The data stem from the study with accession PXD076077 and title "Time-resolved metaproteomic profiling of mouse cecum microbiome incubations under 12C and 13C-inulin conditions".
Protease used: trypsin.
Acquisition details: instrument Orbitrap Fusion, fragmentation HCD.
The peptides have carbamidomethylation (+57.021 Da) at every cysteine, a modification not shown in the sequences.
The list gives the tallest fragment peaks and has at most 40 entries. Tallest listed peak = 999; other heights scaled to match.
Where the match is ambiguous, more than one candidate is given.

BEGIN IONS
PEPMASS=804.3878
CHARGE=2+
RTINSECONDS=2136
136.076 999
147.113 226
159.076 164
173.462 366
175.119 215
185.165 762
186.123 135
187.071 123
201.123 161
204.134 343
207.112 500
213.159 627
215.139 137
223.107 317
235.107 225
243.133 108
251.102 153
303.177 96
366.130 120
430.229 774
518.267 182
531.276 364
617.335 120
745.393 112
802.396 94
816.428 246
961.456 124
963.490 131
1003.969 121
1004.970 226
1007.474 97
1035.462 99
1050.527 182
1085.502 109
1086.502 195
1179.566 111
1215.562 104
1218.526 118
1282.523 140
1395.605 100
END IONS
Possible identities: {"LVLSCDM[Oxidation]EITPEGK": "99%"}
Modifications: oxidation on M7; Calculated monoisotopic mass: 1606.7582 Da; Stretches of unproven order: L1-V2, S4-C5, D6-I9, P11-E12
Fragment assignments: 430.229 = y4 | 185.165 = a2 | 213.159 = b2 | 531.276 = y5 | 204.134 = y2 | 147.113 = y1 | 1282.523 = y11 | 186.123 = y2-H2O | 1218.526 = y11-CH4SO | 1395.605 = y12 | 1035.462 = y9